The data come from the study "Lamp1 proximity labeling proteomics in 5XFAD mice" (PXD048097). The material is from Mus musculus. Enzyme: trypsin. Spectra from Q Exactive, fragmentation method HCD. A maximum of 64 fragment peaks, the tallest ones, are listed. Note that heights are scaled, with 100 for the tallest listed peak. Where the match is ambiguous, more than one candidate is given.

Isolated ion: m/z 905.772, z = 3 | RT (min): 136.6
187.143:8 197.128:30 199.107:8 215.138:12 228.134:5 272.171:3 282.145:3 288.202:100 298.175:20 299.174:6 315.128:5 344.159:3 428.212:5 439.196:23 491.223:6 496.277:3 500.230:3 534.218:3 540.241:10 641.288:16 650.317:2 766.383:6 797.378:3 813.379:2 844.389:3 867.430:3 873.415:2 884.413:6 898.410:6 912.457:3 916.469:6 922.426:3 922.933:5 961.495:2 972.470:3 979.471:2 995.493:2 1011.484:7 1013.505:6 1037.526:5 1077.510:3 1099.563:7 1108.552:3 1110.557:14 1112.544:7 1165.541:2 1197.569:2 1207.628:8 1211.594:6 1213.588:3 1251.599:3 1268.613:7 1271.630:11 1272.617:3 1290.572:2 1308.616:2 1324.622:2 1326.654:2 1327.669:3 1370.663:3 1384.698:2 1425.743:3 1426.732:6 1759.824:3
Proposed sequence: LTTPTYGDLNHLVSATM[+15.9949]SGVTTC[+47.9847]LR
Conf.: tentative
Close rivals: -
Interpreted peaks: {"a2": 187.143, "b2-H2O": 197.128, "int TP": 199.107, "b2": 215.138, "int LN": 228.134, "y2": 288.202, "b3-H2O": 298.175, "y3": 439.196, "b5-H2O": 496.277, "int PTYGD": 534.218, "y4": 540.241, "y5": 641.288, "y7": 797.378, "y8": 884.413, "b19-H2O++": 979.471, "b11": 1213.588, "y12": 1290.572, "b12": 1326.654, "b13": 1425.743}